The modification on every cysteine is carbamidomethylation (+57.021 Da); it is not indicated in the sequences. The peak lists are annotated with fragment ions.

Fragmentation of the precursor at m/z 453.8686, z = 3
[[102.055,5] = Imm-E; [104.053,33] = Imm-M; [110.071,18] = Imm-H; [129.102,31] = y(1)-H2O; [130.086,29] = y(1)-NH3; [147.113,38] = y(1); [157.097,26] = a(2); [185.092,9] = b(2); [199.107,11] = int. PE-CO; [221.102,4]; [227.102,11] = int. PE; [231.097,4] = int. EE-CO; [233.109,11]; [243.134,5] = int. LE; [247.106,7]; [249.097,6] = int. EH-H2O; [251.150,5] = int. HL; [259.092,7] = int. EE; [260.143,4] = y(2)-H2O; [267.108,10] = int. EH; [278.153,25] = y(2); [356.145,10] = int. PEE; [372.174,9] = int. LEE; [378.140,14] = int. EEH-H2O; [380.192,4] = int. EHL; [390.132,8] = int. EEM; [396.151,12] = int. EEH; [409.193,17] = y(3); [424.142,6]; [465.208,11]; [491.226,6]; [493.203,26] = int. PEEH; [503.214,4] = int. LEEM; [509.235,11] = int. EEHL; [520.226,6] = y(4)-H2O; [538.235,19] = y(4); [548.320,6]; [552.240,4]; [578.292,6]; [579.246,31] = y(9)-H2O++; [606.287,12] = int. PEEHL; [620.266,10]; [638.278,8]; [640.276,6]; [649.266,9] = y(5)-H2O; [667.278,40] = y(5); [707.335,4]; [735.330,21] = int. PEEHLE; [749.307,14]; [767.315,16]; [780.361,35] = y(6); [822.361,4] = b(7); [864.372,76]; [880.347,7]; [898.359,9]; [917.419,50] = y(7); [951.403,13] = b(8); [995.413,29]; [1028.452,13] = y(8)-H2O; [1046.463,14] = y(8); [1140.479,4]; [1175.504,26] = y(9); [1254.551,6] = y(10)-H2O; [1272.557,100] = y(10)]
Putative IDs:
  SPEEHLEEMMK: 0.99
Mods: none | Formula: C56H90N14O21S2 | Theoretical neutral mass: 1358.5846 Da | Mass error: -0.5 ppm | Share of listed intensity explained: 76% | Observed mass: 1358.584 Da | Order taken from the database: none

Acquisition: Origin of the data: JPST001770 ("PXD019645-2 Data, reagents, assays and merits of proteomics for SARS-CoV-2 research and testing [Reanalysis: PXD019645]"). The digest was prepared with trypsin. What were the spectra measured on? Orbitrap Fusion Lumos.